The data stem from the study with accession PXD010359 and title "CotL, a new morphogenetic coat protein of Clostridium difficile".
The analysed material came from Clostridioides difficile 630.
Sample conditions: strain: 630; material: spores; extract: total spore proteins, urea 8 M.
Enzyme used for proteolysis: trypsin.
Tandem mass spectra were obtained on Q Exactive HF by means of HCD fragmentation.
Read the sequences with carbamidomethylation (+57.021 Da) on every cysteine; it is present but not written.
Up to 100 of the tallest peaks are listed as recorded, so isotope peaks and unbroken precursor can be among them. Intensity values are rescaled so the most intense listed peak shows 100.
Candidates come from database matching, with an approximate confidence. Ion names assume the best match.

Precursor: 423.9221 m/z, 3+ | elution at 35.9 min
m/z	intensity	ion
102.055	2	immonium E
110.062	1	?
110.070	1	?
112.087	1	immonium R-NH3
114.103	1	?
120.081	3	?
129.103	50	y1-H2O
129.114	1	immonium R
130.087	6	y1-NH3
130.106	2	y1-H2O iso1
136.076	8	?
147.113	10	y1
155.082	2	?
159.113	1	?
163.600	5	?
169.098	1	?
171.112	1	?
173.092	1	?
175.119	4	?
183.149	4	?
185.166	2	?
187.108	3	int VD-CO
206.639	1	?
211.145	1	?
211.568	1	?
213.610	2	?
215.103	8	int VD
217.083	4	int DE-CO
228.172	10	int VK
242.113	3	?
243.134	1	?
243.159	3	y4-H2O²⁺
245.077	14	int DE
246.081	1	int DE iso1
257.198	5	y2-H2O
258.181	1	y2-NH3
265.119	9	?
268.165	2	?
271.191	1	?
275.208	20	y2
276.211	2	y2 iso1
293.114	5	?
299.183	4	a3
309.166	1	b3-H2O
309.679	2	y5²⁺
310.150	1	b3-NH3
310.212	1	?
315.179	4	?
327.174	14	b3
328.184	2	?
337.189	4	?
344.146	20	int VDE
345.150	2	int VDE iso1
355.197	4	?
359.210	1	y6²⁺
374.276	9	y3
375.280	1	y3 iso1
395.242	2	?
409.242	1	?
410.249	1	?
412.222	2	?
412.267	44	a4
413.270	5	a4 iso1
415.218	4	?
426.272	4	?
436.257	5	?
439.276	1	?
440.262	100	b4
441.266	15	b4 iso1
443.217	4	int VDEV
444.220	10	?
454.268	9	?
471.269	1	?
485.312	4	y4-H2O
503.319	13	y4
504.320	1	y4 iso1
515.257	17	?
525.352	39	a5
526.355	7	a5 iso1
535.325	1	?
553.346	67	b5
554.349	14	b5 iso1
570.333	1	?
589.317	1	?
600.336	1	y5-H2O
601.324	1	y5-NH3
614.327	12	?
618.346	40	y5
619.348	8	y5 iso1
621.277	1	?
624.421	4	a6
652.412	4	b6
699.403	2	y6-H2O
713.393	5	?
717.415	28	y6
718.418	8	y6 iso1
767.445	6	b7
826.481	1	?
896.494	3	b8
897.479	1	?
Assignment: [Delta:H(2)C(2)]-RGSLIVDEVKK [80%]
Neutral mass: 1268.744 Da